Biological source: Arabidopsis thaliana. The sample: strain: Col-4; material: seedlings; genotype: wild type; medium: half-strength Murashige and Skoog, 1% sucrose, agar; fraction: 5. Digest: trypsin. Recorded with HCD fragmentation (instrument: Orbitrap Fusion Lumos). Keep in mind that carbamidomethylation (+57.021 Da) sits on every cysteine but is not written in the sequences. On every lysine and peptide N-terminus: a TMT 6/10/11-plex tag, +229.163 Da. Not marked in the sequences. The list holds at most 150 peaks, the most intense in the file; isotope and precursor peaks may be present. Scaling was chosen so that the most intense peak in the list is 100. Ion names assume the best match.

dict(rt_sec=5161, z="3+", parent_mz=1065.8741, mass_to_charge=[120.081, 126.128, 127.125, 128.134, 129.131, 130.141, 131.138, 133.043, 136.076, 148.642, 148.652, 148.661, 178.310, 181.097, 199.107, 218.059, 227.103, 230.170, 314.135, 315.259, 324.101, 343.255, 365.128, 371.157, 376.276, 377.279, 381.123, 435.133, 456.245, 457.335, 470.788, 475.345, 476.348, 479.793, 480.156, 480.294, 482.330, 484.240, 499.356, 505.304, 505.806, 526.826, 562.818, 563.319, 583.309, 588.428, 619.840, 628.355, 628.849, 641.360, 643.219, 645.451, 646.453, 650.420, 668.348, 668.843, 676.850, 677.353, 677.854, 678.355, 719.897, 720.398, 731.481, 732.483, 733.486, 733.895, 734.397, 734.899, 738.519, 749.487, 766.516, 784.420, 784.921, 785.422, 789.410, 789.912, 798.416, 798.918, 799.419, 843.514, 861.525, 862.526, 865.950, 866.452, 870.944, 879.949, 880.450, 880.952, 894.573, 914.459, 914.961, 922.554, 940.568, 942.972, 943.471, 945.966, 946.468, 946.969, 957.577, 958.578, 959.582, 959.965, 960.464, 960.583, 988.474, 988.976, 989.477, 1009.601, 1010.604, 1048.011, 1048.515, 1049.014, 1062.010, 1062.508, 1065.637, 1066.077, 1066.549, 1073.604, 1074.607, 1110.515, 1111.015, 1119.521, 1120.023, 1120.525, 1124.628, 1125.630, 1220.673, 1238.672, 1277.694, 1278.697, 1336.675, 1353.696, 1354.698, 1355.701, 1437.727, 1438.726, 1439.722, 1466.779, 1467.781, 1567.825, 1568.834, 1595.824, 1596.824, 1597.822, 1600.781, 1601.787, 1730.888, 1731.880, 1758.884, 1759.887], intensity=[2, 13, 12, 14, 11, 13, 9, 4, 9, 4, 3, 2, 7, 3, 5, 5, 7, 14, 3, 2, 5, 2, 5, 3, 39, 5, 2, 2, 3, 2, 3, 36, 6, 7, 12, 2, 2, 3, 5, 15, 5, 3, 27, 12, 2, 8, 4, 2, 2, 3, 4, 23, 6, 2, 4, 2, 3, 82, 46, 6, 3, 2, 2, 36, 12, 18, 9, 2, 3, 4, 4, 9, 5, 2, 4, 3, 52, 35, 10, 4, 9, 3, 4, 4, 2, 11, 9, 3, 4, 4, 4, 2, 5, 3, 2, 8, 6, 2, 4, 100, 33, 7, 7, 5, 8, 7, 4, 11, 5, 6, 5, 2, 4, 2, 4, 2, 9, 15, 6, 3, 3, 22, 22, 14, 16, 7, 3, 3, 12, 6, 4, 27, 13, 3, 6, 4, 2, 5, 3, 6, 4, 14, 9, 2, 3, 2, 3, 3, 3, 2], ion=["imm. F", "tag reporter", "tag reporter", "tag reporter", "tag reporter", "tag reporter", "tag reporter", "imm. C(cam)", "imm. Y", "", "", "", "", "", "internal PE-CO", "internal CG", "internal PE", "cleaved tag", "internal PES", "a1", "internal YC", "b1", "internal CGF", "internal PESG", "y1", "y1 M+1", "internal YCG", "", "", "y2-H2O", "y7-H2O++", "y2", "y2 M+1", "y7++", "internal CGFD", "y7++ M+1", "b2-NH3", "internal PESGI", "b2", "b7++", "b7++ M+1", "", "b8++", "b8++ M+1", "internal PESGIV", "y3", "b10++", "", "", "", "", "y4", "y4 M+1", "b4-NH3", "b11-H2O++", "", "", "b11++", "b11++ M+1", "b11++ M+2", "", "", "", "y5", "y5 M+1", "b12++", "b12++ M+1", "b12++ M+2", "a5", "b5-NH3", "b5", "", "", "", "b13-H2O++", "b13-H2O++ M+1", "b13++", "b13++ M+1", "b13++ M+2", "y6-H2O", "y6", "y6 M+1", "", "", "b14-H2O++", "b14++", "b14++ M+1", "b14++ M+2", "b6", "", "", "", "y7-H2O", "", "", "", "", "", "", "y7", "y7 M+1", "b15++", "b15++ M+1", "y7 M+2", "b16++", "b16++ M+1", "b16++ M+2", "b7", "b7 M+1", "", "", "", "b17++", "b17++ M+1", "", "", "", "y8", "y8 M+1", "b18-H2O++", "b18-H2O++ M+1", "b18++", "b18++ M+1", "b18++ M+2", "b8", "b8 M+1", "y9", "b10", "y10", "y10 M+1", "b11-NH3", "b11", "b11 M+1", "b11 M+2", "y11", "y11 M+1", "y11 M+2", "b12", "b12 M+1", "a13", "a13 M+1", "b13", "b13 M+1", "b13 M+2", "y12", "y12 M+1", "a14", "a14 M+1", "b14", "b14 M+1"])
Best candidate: IRPAVQDDGGDIEYCGFDPESGIVK 99%
Modified residues: only the fixed ones
Formula: C134[13C]8H221N33[15N]2O46S
Theoretical neutral mass: 3194.5960 Da
Precursor error: +1.4 ppm
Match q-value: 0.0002
Precursor neutral mass: 3194.600 Da
Residues the ladder does not order: P3-V5